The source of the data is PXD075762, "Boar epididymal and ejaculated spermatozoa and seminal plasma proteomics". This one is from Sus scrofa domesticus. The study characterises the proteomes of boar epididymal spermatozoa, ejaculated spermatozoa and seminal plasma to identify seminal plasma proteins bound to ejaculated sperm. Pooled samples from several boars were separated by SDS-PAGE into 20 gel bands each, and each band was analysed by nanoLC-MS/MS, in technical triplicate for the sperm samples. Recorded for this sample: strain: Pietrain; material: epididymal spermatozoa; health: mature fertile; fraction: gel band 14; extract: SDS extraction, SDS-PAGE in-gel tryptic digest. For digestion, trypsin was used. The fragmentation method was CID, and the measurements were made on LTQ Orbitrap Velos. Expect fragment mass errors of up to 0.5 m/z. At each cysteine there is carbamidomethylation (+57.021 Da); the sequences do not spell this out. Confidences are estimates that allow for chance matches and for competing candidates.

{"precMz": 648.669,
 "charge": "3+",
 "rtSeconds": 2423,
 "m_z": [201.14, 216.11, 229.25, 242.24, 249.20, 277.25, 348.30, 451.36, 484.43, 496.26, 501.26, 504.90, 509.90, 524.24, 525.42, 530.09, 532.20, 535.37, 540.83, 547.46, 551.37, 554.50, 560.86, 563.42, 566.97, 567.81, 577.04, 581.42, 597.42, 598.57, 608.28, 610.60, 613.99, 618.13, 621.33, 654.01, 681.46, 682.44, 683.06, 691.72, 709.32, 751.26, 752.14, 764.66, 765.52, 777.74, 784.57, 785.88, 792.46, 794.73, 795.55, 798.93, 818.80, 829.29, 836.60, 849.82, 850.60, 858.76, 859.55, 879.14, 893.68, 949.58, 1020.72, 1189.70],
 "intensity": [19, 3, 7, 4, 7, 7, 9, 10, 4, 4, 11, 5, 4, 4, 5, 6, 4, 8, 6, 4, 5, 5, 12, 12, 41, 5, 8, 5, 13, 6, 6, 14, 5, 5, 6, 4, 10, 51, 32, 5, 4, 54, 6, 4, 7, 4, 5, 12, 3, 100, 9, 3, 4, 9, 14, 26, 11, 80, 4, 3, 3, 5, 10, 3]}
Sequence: DIQSHGIIRNETEYLR
Match confidence: firm, 99%
Elemental formula: C83H134N26O28
Theoretical neutral mass: 1942.9861 Da
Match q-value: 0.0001
Protein match: F-actin-capping protein subunit alpha (CAPZA3, A0A8D0M9B4)
Residues: 103-118
Precursor neutral mass: 1942.985 Da
Annotation:
a(2) 201.14
b(2) 229.25
y(3) 451.36
y(12)+++ 501.26
y(8)++ 540.83
b(5)-H2O or y(4)-NH3 563.42
b(5) 581.42
y(9)++ 597.42
y(15)+++ 610.60
b(6)-NH3 621.33
y(10)++ 654.01
y(5) 681.46
y(11)++ 682.44
b(12)++ 683.06
y(12)++ 751.26
y(6)-H2O 792.46
y(13)++ 794.73
b(14)++ 829.29
y(14)++ 858.76
b(9) 1020.72